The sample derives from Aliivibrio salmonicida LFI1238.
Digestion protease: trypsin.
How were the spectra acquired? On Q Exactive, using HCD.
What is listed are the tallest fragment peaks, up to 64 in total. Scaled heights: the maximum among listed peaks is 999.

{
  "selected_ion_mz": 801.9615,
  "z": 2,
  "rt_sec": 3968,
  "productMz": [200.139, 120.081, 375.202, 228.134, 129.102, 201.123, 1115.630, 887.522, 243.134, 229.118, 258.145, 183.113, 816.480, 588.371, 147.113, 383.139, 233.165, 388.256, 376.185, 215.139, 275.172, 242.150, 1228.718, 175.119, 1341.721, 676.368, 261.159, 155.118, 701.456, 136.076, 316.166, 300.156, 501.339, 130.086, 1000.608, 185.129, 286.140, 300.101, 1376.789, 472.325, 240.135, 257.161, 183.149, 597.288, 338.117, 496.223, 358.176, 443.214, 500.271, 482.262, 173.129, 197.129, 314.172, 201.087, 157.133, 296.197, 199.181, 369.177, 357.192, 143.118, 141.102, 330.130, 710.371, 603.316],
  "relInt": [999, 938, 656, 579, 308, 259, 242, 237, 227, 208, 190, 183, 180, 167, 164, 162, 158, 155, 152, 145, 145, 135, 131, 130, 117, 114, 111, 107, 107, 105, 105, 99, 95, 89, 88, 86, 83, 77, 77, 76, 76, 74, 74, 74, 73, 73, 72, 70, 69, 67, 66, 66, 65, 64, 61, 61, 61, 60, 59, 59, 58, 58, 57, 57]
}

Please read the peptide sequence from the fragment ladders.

With a charge of 2+, the precursor at m/z 801.9615 amounts to 1601.908 Da as a neutral molecule.

The y-ion series, read from the C-terminus, with a start of 19.018 (water plus a proton):
y1 147.113: +128.095 = K
y2 275.172: +128.059 = Q
y3 388.256: +113.084 = L/I
y4 501.339: +113.083 = L/I
y5 588.371: +87.032 = S
y6 701.456: +113.085 = L/I
y7 816.480: +115.024 = D
y8 887.522: +71.042 = A
y9 1000.608: +113.086 = L/I
y10 1115.630: +115.022 = D
y11 1228.718: +113.088 = L/I
Beyond the last y ion, up to the whole peptide (MH+): 374.20 = an unread stretch

b series, read from the N-terminus, beginning at a proton (1.007):
b2 228.134: +227.127 = maybe A + R, or L/I + N, or Q + V; order not shown
b3 375.202: +147.068 = F
b5 603.316: +228.114 = maybe D + L/I, or E + V; order not shown

Sequence with mass gaps: {227.127}FLDLADLSLLQK. Each L may be isoleucine.

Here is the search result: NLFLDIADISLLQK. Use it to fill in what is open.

227.127 = NL (calculated 227.127)
Whole peptide: calculated 1601.903 Da, measured 1601.908.

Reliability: very strong, 99%
Annotated peaks:
120.081: immonium F
129.102: y(1)-H2O+
130.086: y(1)-NH3+
147.113: y(1)+
157.133: IA-CO internal
173.129: IS-CO internal
183.113: IS-H2O internal
185.129: IA internal
200.139: a(2)+
201.123: IS internal
228.134: b(2)+
229.118: LD internal
233.165: LF-CO internal
242.150: LQ internal
257.161: y(2)-H2O+
258.145: y(2)-NH3+
261.159: LF internal
275.172: y(2)+
300.156: DIA internal
357.192: b(3)-H2O+
358.176: b(3)-NH3+
375.202: b(3)+
376.185: FLD internal
388.256: y(3)+
501.339: y(4)+
588.371: y(5)+
603.316: b(5)+
701.456: y(6)+
816.480: y(7)+
887.522: y(8)+
1000.608: y(9)+
1115.630: y(10)+
1228.718: y(11)+